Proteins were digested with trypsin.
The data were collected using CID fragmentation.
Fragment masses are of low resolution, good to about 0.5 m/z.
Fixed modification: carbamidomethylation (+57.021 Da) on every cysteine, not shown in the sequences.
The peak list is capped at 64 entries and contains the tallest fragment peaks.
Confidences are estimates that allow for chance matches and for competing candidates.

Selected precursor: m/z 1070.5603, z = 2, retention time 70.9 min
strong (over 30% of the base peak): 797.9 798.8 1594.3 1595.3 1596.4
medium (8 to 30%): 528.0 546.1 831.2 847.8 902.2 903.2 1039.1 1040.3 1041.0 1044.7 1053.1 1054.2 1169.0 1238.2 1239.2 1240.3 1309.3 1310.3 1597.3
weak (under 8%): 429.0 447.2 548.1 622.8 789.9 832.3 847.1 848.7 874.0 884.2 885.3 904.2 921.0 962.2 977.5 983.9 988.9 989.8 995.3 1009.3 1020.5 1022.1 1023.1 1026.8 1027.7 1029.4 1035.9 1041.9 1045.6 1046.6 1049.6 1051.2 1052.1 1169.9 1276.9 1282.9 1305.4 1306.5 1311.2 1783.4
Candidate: SVLFVPGMAPLNNEDVVNPK
Confidence: 0.90
Mods: none
Chemical formula: C96H154N24O29S
Theoretical neutral mass: 2139.1034 Da
Intensity explained: 48%
Bonds covered: 7 of 19
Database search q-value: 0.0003
Precursor neutral mass: 2139.106 Da
Residues the ladder does not order: P6-M8, P10-K20
Interpreted peaks: b4-H2O at 429.0; b4 at 447.2; b5-H2O at 528.0; b5 at 546.1; y15^2 at 797.9; b8 at 831.2; b8+i at 832.3; y16^2 at 847.8; b9-H2O at 884.2; b9 at 902.2; b9+i at 903.2; y17^2 at 921.0; y18^2 at 977.5; y19^2 at 1026.8; y11 at 1238.2; y11+i at 1239.2; y12 at 1309.3; y12+i at 1310.3; y15 at 1594.3